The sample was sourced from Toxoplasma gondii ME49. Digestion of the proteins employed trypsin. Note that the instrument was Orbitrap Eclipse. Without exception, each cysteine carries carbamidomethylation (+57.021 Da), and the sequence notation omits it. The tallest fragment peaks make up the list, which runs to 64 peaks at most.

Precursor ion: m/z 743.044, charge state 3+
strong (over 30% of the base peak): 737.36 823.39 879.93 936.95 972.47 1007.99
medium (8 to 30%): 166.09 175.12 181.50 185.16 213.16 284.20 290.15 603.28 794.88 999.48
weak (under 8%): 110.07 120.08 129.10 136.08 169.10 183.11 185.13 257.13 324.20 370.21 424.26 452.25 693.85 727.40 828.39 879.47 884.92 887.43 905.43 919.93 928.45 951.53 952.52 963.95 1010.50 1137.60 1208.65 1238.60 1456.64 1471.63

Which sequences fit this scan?
VLAANLGDSGFFLYRPSEDR
Estimated probability: 99%

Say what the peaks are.
y1+ 175.12, y2+ 290.15, y5+ 603.28, y11++ 693.85, y12++ 737.36, y13++ 794.88, y14++ 823.39, y15++ 879.93, y16++ 936.95, y17++ 972.47, y18++ 1007.99, b2+ 213.16, b3+ 284.20, y16-NH3++ 928.45, y17-NH3++ 963.95, y18-NH3++ 999.48, b5-NH3+ 452.25, a2+ 185.16, int. LA 185.13, int. AAN 257.13, int. LAAN 370.21, imm F 120.08, imm Y 136.08

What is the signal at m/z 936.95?
The peak at m/z 936.95 is the ion y16++, which here means the last 16 residues (NLGDSGFFLYRPSEDR), charge 2+.

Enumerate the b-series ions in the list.
b2 and b3.